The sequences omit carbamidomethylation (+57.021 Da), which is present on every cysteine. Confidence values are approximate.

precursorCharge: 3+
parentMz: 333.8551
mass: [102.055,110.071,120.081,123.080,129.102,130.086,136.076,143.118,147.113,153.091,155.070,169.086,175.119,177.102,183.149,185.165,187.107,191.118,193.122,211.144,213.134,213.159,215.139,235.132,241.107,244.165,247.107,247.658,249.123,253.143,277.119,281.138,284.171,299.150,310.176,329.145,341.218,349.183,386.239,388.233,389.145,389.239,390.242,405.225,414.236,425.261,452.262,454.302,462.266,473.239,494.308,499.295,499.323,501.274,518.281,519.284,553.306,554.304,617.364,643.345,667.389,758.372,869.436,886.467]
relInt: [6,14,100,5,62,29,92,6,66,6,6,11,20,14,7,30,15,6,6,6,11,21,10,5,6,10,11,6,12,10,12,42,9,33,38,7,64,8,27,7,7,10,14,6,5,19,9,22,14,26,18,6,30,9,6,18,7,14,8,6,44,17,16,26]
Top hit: IKDGLYYK
Certainty: firm, 99%
Elemental formula: C48H74N10O13 | Explained intensity: 34% | Bonds covered: 7 of 7 | Order not shown by the fragments: none
Peak assignments: 147.113 is y1, 310.176 is y2, 473.239 is y3, 643.345 is y5, 758.372 is y6, 886.467 is y7, 414.236 is b4, 129.102 is y1-H2O, 130.086 is y1-NH3, 869.436 is y7-NH3, 386.239 is a4, 136.076 is Y immonium

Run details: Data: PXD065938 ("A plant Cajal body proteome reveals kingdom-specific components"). The biological material was derived from Nicotiana benthamiana. Experimental condition: material: leaf nuclear fractions and isolated Cajal bodies; extract: fluorescence-activated sorted nuclei and particles, crosslink reversed; method: label-free, Orbitrap Exploris 480, top20 HCD; pooled peak list. The protein sample was treated with trypsin for digestion. Charge deconvolution was applied to those fragments whose charge was readable.